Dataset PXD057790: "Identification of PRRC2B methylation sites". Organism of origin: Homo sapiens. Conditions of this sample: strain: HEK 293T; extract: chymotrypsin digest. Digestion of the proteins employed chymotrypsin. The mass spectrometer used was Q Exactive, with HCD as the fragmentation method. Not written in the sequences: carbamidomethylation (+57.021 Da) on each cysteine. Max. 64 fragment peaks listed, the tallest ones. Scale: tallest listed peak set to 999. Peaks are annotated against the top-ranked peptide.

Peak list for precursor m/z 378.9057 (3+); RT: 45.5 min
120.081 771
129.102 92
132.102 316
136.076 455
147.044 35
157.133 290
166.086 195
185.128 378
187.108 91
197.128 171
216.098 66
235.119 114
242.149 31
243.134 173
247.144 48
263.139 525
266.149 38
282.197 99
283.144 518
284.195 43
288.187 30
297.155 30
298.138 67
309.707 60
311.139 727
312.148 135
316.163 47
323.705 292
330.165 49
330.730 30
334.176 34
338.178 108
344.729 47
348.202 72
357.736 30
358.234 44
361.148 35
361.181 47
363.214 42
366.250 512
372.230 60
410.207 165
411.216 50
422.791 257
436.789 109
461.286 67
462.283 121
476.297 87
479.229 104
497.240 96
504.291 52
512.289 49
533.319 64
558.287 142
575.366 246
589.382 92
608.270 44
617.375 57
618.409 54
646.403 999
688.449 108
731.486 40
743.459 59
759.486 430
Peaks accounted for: 120.08 immonium F, 157.13 a2+, 166.09 y1+, 185.13 b2+, 263.14 y2+, 284.20 b3+, 323.71 b6++, 348.20 internal-PHI, 363.21 internal-KPH, 436.79 b8++, 461.29 internal-PHII, 462.28 internal-VKPH, 476.30 internal-KPHI, 618.41 a6+, 646.40 b6+, 759.49 b7+
Peptide call: LAVKPHIIPF
Assignment confidence: low
Not ruled out: PHKVAIIIPF (low)
Different peptides fit this precursor.
Precursor neutral mass: 1133.695 Da